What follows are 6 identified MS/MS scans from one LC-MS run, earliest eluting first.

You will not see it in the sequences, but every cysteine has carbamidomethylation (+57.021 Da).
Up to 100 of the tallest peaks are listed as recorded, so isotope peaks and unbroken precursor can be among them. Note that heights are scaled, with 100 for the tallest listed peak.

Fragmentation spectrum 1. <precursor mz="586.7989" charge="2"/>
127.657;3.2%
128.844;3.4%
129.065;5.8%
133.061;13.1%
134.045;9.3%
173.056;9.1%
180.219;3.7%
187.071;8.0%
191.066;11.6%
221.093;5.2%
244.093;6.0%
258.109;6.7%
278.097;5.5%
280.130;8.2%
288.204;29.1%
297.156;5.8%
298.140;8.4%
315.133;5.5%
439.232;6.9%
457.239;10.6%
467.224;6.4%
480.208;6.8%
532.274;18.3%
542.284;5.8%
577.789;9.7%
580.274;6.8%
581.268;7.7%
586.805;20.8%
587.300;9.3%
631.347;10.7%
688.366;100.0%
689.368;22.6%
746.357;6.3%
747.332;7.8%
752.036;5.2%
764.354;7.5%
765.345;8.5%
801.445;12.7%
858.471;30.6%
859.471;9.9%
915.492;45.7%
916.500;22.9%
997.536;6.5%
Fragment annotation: y2 (288.204) | y4 (532.274) | y5 (631.347) | y6 (688.366) | y7 (801.445) | y8 (858.471) | y9 (915.492) | b2 (129.065) | b3 (258.109) | b4 (315.133) | b6-H2O (467.224) | prec^2+ (586.805) | GE internal (187.071) | GEG internal (244.093) | y6 isotope (689.368) | y8 isotope (859.471) | y9 isotope (916.500)
Possible identities:
  AGEGGLGVEDIR	confident, 99%
Modified residues: none
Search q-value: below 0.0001

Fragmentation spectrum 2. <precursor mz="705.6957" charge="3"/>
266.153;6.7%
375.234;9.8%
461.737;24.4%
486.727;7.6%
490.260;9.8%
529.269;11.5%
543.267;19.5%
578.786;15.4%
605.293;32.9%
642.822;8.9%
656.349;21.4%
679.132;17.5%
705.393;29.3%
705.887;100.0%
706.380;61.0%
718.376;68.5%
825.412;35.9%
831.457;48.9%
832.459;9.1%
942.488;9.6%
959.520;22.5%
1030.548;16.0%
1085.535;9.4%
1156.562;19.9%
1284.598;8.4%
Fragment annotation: y3 (375.234) | y4 (490.260) | y5 (605.293) | y6 (718.376) | y7 (831.457) | y8 (959.520) | y9 (1030.548) | b9 (825.412) | b10^2+ (461.737) | b11 (1085.535) | b11^2+ (543.267) | b12 (1156.562) | b12^2+ (578.786) | b13 (1284.598) | b13^2+ (642.822) | y8-NH3 (942.488) | y7 isotope (832.459)
Possible identities:
  AGGPVKGEEPYAQLIDDVTR	fairly confident, 90%
Modified residues: none
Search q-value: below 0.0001

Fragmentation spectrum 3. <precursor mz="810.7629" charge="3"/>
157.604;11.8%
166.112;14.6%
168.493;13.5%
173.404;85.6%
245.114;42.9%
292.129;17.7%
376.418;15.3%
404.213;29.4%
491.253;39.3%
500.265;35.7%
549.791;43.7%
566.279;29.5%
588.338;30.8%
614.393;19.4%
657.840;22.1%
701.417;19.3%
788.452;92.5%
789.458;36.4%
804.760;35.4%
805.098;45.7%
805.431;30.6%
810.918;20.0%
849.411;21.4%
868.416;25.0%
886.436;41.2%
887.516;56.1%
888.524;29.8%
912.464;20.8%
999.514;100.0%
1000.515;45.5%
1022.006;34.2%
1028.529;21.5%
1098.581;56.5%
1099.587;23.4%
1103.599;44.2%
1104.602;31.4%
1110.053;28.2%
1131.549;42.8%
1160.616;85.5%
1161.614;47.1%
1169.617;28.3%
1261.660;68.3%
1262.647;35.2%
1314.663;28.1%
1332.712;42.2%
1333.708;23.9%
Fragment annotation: y4 (404.213) | y6 (588.338) | y7 (701.417) | y8 (788.452) | y9 (887.516) | y11 (1103.599) | y12 (1160.616) | y13 (1261.660) | y14 (1332.712) | b8 (886.436) | b9 (999.514) | b9^2+ (500.265) | b10 (1098.581) | b10^2+ (549.791) | b11 (1169.617) | y14-H2O^2+ (657.840) | b8-H2O (868.416) | b9-H2O^2+ (491.253) | prec-H2O^3+ (804.760) | y8 isotope (789.458) | prec-H2O^3+ isotope (805.098) | prec-H2O^3+ 2nd isotope (805.431) | y9 isotope (888.524) | b9 isotope (1000.515) | b10 isotope (1099.587) | y11 isotope (1104.602) | y12 isotope (1161.614) | y14 isotope (1333.708)
Possible identities:
  LRDGDDLTLVATGSEVSLALDAAK	fairly confident, 90%
Modified residues: none
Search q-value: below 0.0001

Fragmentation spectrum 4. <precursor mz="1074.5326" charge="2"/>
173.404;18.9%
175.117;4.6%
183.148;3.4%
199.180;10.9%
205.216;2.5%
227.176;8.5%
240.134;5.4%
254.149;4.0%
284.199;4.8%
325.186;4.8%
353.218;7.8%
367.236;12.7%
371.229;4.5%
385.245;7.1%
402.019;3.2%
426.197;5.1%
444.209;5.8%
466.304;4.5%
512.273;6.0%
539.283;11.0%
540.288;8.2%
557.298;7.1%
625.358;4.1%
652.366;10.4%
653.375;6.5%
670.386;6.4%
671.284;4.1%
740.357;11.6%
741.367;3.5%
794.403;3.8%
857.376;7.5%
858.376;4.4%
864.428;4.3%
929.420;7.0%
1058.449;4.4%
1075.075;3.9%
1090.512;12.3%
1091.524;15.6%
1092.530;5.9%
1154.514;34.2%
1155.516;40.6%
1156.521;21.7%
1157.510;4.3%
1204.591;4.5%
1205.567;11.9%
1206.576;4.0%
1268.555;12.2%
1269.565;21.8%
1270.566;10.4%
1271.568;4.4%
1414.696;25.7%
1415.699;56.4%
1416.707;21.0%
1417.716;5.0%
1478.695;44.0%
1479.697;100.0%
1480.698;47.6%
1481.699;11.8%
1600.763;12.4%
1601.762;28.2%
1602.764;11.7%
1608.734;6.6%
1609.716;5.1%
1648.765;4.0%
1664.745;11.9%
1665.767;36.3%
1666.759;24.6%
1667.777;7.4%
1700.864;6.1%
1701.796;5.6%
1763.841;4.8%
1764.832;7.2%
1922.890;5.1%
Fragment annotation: y1 (175.117) | y4 (671.284) | y5 (857.376) | y8 (1154.514) | y9 (1268.555) | y11 (1478.695) | y13 (1664.745) | y14 (1763.841) | b2 (227.176) | b3 (284.199) | b4 (385.245) | b7 (670.386) | y8-CH4SO (1090.512) | y11-CH4SO (1414.696) | y13-CH4SO (1600.763) | b4-H2O (367.236) | b5-H2O (466.304) | b7-H2O (652.366) | a2 (199.180) | PIN internal (325.186) | IGTV internal (371.229) | b7-H2O isotope (653.375) | y5 isotope (858.376) | y8-CH4SO isotope (1091.524) | y8-CH4SO 2nd isotope (1092.530) | y8 isotope (1155.516) | y8 2nd isotope (1156.521) | y14 isotope (1764.832)
Possible identities:
  IIGTVGEPINPEAWM[+15.9949]WYR	confident, 99%
Modified residues: oxidation on M15
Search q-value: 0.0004

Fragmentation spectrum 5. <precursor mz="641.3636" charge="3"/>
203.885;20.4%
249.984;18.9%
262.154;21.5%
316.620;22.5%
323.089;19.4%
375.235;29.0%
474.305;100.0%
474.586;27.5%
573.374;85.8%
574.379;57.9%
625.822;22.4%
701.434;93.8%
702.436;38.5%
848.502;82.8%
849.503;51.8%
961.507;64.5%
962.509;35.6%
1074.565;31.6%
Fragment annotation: y2 (262.154) | y3 (375.235) | y4 (474.305) | y5 (573.374) | y6 (701.434) | y7 (848.502) | b9 (961.507) | y5 isotope (574.379) | y6 isotope (702.436) | y7 isotope (849.503) | b9 isotope (962.509)
Possible identities:
  AKEYILAGDIFQVVLSR	fairly confident, 90%
Modified residues: none
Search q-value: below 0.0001

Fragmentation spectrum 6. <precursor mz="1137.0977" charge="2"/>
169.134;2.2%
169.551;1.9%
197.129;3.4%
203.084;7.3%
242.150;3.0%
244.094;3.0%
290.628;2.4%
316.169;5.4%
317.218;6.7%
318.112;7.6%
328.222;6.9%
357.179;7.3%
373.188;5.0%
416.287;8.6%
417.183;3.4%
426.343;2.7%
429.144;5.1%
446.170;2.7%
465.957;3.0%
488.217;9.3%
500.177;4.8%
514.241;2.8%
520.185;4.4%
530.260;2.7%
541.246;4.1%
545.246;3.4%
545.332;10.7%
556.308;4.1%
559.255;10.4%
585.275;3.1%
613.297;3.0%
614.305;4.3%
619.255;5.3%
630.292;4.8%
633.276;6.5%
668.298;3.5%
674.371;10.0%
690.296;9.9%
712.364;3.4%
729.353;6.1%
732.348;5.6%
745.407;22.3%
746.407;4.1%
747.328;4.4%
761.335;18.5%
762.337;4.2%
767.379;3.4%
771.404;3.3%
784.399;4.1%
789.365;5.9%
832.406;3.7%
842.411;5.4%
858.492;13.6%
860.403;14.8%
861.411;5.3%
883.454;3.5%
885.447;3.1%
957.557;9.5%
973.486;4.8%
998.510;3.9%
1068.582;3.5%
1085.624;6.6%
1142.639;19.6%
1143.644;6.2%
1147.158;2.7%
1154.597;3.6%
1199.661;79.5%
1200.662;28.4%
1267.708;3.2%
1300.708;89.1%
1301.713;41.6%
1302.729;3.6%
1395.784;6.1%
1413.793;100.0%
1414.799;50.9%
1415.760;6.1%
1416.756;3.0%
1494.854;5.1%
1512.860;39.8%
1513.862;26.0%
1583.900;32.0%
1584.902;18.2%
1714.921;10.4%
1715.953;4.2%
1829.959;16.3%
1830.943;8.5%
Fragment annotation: y3 (317.218) | y4 (416.287) | y5 (545.332) | y6 (674.371) | y7 (745.407) | y8 (858.492) | y9 (957.557) | y10 (1085.624) | y11 (1142.639) | y12 (1199.661) | y13 (1300.708) | y14 (1413.793) | y15 (1512.860) | y16 (1583.900) | y17 (1714.921) | y18 (1829.959) | b2 (203.084) | b3 (316.169) | b5 (559.255) | b6 (690.296) | b7 (761.335) | b8 (860.403) | b9 (973.486) | y10-NH3 (1068.582) | y14-H2O (1395.784) | y15-H2O (1494.854) | b5-H2O (541.246) | a8 (832.406) | LQ internal (242.150) | QD internal (244.094) | DMA internal (318.112) | LQD internal (357.179) | MLQ internal (373.188) | DMAV internal (417.183) | QDMA internal (446.170) | MLQD internal (488.217) | y7 isotope (746.407) | b7 isotope (762.337) | b8 isotope (861.411) | y11 isotope (1143.644) | y12 isotope (1200.662) | y13 isotope (1301.713) | y14 isotope (1414.799) | y15 isotope (1513.862) | y16 isotope (1584.902)
Possible identities:
  AMLQDMAVLTGGQVIAEEVGLK	confident, 99%
Modified residues: none
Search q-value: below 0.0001

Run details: Sample source (organism): Ferrimicrobium acidiphilum DSM 19497. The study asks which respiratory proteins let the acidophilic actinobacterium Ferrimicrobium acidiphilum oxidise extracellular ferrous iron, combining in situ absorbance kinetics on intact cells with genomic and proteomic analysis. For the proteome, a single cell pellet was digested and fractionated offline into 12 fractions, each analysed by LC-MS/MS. Conditions of this sample: strain: DSM 19497; material: cells. Proteins were proteolysed with trypsin. Note that the data were acquired on Orbitrap Fusion with HCD fragmentation.